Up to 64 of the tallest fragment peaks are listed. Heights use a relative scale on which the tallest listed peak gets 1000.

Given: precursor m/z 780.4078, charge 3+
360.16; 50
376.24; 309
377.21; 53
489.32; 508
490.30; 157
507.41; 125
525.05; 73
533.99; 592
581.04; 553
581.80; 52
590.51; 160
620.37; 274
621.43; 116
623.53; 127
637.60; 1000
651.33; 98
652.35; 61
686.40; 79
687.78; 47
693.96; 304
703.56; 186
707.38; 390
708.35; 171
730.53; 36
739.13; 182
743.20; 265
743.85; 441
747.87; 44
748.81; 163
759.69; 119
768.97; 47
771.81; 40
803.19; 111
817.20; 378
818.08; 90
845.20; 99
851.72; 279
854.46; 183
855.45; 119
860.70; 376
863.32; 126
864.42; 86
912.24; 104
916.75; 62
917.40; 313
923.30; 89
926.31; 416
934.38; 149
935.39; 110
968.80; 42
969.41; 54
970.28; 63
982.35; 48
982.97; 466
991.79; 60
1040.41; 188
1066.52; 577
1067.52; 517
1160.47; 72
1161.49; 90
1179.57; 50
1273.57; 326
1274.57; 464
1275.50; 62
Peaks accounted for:
b(11)^2 637.60
y(7)^2 533.99
y(7) 1066.52
b(10)^2 581.04
y(2) 489.32
b(17)^2 982.97
b(13)^2 743.85
b(16)^2 926.31
y(4) 707.38
b(14)^2 817.20
b(15)^2 860.70
b(11) 1273.57
y(1) 376.24
y(16)^3 693.96
y(3) 620.37
y(16)^2 1040.41
y(10)^2 703.56
y(5) 854.46
y(11)^2 739.13
y(4) 13C 708.35
y(8)^2 590.51
y(2) 13C 490.30
b(8) 934.38
b(7) 863.32
b(9)-H2O^2 507.41
y(5) 13C 855.45
y(3) 13C 621.43
b(8) 13C 935.39
y(13)^2 845.20
b(5) 651.33
y(14)^2 923.30
b(7) 13C 864.42
b(10) 1160.47
y(6) 969.41
y(1) 13C 377.21
y(8) 1179.57
Top hit: (ac)-AFPHRPDAPELPDFSMLK(tmt) (confidence 99%)
Modified residues: acetylation on the N-terminus and a TMT 6/10/11-plex tag on K18
Elemental formula: C105[13C]4H164N25[15N]O29S
Theoretical neutral mass: 2338.1983 Da
Precursor mass error: +1.4 ppm
Backbone bonds with an ion: 13 of 17
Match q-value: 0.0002
Protein's organism: Homo sapiens
Precursor neutral mass: 2338.202 Da
Stretches of unproven order: A1-F2, P3-H4, P6-D7, P9-E10

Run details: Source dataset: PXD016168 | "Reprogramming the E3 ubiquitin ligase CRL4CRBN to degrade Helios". The sample derives from Homo sapiens. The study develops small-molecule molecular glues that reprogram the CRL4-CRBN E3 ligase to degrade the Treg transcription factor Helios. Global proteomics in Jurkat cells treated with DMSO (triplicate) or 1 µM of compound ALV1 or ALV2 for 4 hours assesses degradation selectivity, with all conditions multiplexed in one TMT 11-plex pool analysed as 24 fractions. Sample details: run type: fraction series; strain: Jurkat; material: cells; health: T-cell acute lymphoblastic leukemia cell line; time: 4 hours; tmt channels: vehicle (DMSO) x3, ALV1 1 µM, ALV2 1 µM; fraction: 1. The peptides result from digestion with trypsin. Fragment spectra were generated by CID and measured on Orbitrap Fusion Lumos. MS2 resolution: low (0.5 m/z tolerance).